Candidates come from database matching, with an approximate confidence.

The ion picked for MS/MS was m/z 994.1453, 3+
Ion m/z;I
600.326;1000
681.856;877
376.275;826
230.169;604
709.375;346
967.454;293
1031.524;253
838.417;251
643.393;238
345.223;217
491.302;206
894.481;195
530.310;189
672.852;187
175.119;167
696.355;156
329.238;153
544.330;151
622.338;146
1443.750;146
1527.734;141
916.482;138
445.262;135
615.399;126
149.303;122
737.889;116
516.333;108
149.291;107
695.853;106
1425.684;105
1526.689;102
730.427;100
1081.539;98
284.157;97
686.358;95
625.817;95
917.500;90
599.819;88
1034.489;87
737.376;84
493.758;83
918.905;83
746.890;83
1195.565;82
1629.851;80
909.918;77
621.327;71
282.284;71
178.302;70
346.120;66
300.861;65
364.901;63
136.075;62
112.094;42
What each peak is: 136.075: immonium Y, 230.169: intact tag, 329.238: b1, 346.120: internal ETD, 376.275: y1, 491.302: y2, 530.310: b3, 615.399: a4, 622.338: y3, 643.393: b4, 709.375: y4, 730.427: b5, 838.417: y5, 916.482: b7, 967.454: y6, 1031.524: b8, 1195.565: y8, 1425.684: y10, 1526.689: y11
Proposed peptide: [+229.1629]-VSNISADDM[+15.9949]LYTETDLEESMDK[+229.1629]
Chance of being right: 90%
Modifications: a TMT 6/10/11-plex tag on the N-terminus, oxidation on M9 and a TMT 6/10/11-plex tag on K22 | Calculated mass: 2979.3982 Da | Cleavages seen: 15 of 21 | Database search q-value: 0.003 | Residues the ladder does not order: S2-N3, A6-D7, M9-Y11, E13-T14, D15-L16

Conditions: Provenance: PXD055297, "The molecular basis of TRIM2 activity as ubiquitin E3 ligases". The study covers Homo sapiens and Mus musculus. Experimental condition: method: TMT isobaric labelling, high pH reversed-phase fractionation, nanoLC-MS/MS DDA; fraction: fraction 7. The peptides come from proteins digested with trypsin. The fragments were produced by HCD.